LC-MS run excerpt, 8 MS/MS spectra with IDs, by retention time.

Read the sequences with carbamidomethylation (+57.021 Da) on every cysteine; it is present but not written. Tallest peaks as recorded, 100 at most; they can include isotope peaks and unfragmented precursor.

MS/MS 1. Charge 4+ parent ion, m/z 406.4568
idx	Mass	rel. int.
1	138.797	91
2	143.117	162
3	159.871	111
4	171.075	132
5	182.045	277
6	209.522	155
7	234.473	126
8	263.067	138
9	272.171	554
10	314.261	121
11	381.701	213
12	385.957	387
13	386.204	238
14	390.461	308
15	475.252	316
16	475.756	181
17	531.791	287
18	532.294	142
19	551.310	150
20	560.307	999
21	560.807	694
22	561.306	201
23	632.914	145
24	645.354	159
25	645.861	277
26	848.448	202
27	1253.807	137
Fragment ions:
y2+ +PR 272.171
y8++ 475.252
y9++ +L 531.791
y10++ +G 560.307
y12++ +GL 645.354
b2+ +DM[Oxidation] 263.067
y8++ 13C 475.756
y9++ 13C 532.294
y10++ 13C 560.807
y10++ 13C2 561.306
Candidates, best first:
  DM[Oxidation]AGLGLARPHSEPR (90%)

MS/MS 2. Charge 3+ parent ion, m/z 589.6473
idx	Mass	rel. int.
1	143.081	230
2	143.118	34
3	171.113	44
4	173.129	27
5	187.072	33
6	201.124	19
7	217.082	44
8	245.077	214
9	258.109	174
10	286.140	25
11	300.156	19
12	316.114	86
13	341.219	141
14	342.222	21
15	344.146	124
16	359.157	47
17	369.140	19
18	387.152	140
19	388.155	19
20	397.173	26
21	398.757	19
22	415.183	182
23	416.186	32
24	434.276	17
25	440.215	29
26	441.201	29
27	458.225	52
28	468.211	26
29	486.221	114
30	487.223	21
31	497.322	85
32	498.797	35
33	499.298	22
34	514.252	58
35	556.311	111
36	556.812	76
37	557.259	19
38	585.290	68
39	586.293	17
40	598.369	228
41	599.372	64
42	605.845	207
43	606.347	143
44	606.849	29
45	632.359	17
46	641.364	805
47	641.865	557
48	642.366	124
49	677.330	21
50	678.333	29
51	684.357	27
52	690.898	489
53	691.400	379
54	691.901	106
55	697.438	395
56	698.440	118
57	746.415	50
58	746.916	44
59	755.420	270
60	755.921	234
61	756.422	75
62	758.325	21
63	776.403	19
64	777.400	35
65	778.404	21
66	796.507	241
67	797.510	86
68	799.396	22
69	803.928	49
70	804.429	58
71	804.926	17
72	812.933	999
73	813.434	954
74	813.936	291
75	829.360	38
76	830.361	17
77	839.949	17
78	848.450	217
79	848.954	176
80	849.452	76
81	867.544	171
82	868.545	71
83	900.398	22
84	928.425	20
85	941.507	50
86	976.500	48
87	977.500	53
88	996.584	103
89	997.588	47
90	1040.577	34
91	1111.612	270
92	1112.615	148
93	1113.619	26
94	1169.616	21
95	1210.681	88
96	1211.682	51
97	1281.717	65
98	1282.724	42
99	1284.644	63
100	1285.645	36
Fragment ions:
y3+ +PPK 341.219
y3++ 171.113
y4+ +R 497.322
y5+ +T 598.369
y6+ +V 697.438
y7+ +V 796.507
y7++ 398.757
y8+ +A 867.544
y8++ 434.276
y9+ +E 996.584
y9++ 498.797
y10+ +D 1111.612
y10++ 556.311
y11+ +V 1210.681
y11++ 605.845
y12+ +A 1281.717
y12++ 641.364
y13++ +V 690.898
y14++ +E 755.420
y15++ +D 812.933
y16++ +A 848.450
b2+ +AA 143.081
b3+ +D 258.109
b4+ +E 387.152
b5+ +V 486.221
b6+ +A 557.259
b9+ +VDE 900.398
y12-H2O++ 632.359
y14-H2O++ 746.415
y15-H2O++ 803.928
b4-H2O+ 369.140
b5-H2O+ 468.211
a4+ 359.157
a5+ 458.225
internal-VT-CO 173.129
internal-AD 187.072
internal-VT 201.124
internal-DE-CO 217.082
internal-DE 245.077
internal-AVD 286.140
internal-EVA 300.156
internal-ADE 316.114
internal-DEV 344.146
internal-ADEV 415.183
y3+ 13C 342.222
b4+ 13C 388.155
internal-ADEV 13C 416.186
b5+ 13C 487.223
y9++ 13C 499.298
y10++ 13C 556.812
y5+ 13C 599.372
y11++ 13C 606.347
y11++ 13C2 606.849
y12++ 13C 641.865
y12++ 13C2 642.366
y13++ 13C 691.400
y13++ 13C2 691.901
y6+ 13C 698.440
y14-H2O++ 13C 746.916
y14++ 13C 755.921
y14++ 13C2 756.422
y7+ 13C 797.510
y15-H2O++ 13C 804.429
y15-H2O++ 13C2 804.926
y15++ 13C 813.434
y15++ 13C2 813.936
y16++ 13C 848.954
y16++ 13C2 849.452
y8+ 13C 868.545
y9+ 13C 997.588
y10+ 13C 1112.615
y10+ 13C2 1113.619
y11+ 13C 1211.682
y12+ 13C 1282.724
Candidates, best first:
  AADEVAVDEAVVTRPPK (99%)

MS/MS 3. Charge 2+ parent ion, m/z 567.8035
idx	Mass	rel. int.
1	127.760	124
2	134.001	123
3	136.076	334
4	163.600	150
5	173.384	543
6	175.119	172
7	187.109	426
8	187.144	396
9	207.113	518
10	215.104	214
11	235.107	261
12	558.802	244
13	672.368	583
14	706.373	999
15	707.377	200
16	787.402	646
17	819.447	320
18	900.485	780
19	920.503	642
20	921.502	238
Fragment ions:
y1+ +R 175.119
y6+ 706.373
y7+ +I 819.447
y8+ +T 920.503
b2+ +DV 215.104
a2+ 187.109
prec-H2O++ 558.802
y6+ 13C 707.377
y8+ 13C 921.502
Candidates, best first:
  DVTIETSLTR (90%)

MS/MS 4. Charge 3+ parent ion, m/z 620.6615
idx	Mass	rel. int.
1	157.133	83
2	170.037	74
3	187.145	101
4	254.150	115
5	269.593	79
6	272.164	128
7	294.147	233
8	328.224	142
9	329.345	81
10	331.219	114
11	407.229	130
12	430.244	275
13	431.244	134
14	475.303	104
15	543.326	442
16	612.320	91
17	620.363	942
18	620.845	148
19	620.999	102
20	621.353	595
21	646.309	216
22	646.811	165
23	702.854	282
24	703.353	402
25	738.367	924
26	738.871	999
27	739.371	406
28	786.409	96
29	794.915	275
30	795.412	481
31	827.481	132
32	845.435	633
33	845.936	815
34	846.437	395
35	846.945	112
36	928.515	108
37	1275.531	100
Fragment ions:
y4+ 430.244
y5+ +L 543.326
y9+ 827.481
y10+ +T 928.515
y16++ 794.915
b3+ +ALS 272.164
y16-NH3++ 786.409
b3-H2O+ 254.150
a2+ 157.133
y4+ 13C 431.244
y16++ 13C 795.412
Candidates, best first:
  ALSETTVTETGGGILGTPR (90%)
  GITIAISHVEYETDRR (5%)
More than one peptide fits the precursor and some of the fragments.

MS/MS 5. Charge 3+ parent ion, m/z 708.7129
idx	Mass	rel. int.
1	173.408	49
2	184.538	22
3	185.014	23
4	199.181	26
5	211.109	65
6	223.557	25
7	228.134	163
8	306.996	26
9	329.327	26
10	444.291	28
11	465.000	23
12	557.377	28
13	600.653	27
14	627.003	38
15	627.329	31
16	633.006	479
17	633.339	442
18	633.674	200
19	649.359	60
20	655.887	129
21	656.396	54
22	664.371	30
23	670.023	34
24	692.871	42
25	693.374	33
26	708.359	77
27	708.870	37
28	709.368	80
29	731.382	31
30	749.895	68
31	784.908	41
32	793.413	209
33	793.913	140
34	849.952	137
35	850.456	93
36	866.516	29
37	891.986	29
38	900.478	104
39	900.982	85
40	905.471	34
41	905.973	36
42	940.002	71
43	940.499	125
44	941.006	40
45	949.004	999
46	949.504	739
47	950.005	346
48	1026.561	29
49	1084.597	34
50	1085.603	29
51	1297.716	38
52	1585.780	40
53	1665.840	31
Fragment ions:
y4+ 444.291
y5+ +L 557.377
y8+ +THA 866.516
y9+ +C 1026.561
y12+ +GTL 1297.716
y12++ 649.359
y13++ +S 692.871
y14++ +N 749.895
y15++ +S 793.413
y16++ +I 849.952
y17++ +T 900.478
y17+++ 600.653
y18++ +P 949.004
y18+++ 633.006
b2+ +VQ 228.134
y15-NH3++ 784.908
y18-H2O++ 940.002
y18-NH3++ 940.499
b2-NH3+ 211.109
y18+++ 13C 633.339
y18+++ 13C2 633.674
y13++ 13C 693.374
y15++ 13C 793.913
y16++ 13C 850.456
y17++ 13C 900.982
y18-NH3++ 13C 941.006
y18++ 13C 949.504
y18++ 13C2 950.005
Candidates, best first:
  VQPTISNSGTLCTHALVLGR (99%)

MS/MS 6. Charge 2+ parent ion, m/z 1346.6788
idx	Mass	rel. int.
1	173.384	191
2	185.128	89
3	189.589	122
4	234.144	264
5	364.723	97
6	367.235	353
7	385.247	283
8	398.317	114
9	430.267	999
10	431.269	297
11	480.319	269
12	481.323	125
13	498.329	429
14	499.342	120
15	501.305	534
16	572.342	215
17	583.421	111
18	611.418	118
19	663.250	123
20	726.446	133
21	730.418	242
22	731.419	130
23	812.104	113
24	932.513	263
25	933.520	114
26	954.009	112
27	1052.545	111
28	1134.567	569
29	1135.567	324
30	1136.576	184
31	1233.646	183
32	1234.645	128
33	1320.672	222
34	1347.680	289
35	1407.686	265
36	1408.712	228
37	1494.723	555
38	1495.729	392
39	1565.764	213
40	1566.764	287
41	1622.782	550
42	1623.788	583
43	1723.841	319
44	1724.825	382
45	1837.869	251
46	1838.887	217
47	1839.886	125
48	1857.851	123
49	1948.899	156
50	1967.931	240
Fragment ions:
y2+ +SK 234.144
y4+ +PV 430.267
y5+ +A 501.305
y6+ +A 572.342
y8+ +GT 730.418
y10+ +TT 932.513
y12+ +SD 1134.567
y13+ +V 1233.646
y14+ +S 1320.672
y15+ +S 1407.686
y16+ +S 1494.723
y17+ +A 1565.764
y18+ +G 1622.782
y19+ +T 1723.841
y20+ +N 1837.869
b2+ +LA 185.128
b4+ +LS 385.247
b5+ +L 498.329
b6+ +I 611.418
b7+ +D 726.446
y21-H2O+ 1948.899
b4-H2O+ 367.235
b5-H2O+ 480.319
b10-H2O+ 1052.545
a6+ 583.421
y4+ 13C 431.269
b5-H2O+ 13C 481.323
y8+ 13C 731.419
y10+ 13C 933.520
y12+ 13C 1135.567
y12+ 13C2 1136.576
y13+ 13C 1234.645
y16+ 13C 1495.729
y17+ 13C 1566.764
y18+ 13C 1623.788
y20+ 13C 1838.887
y20+ 13C2 1839.886
Candidates, best first:
  LALSLIDENTGASSSVSDTTGTAAPVSK (99%)

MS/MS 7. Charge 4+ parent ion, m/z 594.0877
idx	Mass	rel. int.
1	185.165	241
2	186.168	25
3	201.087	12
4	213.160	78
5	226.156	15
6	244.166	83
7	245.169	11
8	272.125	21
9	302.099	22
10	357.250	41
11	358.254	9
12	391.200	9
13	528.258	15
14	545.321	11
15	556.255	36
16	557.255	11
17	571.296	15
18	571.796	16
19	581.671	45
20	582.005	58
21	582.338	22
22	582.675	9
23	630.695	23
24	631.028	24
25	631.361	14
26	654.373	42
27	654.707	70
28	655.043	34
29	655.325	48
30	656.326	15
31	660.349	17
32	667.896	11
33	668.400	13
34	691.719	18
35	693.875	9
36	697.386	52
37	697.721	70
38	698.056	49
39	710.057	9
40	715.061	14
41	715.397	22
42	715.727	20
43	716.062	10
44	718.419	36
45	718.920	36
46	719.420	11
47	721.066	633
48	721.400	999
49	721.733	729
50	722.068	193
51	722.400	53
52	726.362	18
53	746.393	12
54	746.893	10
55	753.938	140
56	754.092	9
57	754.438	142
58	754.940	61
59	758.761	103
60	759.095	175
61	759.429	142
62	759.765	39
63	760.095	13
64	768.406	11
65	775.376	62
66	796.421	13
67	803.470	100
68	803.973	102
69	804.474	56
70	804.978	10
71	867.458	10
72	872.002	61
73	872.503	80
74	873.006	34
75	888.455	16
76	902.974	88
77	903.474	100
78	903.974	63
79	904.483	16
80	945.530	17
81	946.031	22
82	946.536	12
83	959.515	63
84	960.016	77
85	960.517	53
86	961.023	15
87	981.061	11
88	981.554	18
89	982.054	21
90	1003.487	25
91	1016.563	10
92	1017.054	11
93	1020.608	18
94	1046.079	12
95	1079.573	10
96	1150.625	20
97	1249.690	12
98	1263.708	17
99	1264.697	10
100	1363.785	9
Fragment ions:
y2+ +PK 244.166
y3+ +L 357.250
y10+ 1020.608
y13++ +TGR 667.896
y14++ +T 718.419
y15++ +A 753.938
y16++ +V 803.470
y17++ +H 872.002
y17+++ 581.671
y18++ +F 945.530
y18+++ 630.695
y19++ +A 981.061
y19+++ 654.373
y20+++ +E 697.386
y21+++ +A 721.066
y22+++ +I 758.761
b2+ +VI 213.160
b7+ 768.406
y2-H2O+ 226.156
a2+ 185.165
internal-AE 201.087
internal-AEA 272.125
a2+ 13C 186.168
y2+ 13C 245.169
y3+ 13C 358.254
y17+++ 13C 582.005
y17+++ 13C2 582.338
y17+++ 13C3 582.675
y18+++ 13C 631.028
y18+++ 13C2 631.361
y19+++ 13C 654.707
y19+++ 13C2 655.043
y13++ 13C 668.400
y20+++ 13C 697.721
y20+++ 13C2 698.056
y14++ 13C 718.920
y14++ 13C2 719.420
y21+++ 13C 721.400
y21+++ 13C2 721.733
y21+++ 13C3 722.068
y15++ 13C 754.438
y15++ 13C2 754.940
y22+++ 13C 759.095
y22+++ 13C2 759.429
y22+++ 13C3 759.765
y16++ 13C 803.973
y16++ 13C2 804.474
y16++ 13C3 804.978
y17++ 13C 872.503
y17++ 13C2 873.006
y18++ 13C 946.031
y18++ 13C2 946.536
y19++ 13C 981.554
y19++ 13C2 982.054
Candidates, best first:
  VIAEAFHVATTGRPGPVVVDLPK (99%)

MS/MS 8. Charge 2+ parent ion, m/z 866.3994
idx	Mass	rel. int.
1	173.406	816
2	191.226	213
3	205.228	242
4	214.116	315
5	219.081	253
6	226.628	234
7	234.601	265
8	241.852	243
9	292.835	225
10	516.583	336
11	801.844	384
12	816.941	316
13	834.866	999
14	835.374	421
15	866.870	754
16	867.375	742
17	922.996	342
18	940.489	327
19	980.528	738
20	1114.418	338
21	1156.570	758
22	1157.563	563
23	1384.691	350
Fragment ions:
y8+ 940.489
y10+ +TD 1156.570
y12+ +DL 1384.691
b2+ +M[Oxidation]A 219.081
y10+ 13C 1157.563
Candidates, best first:
  M[Oxidation]AEDLTDYFEGLGVR (90%)

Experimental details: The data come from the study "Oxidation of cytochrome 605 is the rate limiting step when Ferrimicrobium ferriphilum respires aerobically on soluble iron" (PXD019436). The biological source of the sample is Ferrimicrobium acidiphilum DSM 19497. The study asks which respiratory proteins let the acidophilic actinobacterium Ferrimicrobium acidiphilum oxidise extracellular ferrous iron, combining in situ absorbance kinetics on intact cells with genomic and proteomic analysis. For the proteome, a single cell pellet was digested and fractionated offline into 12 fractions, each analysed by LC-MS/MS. The sample: strain: DSM 19497; material: cells. The peptides come from proteins digested with trypsin. The spectra come from Orbitrap Fusion, and fragmentation was by HCD.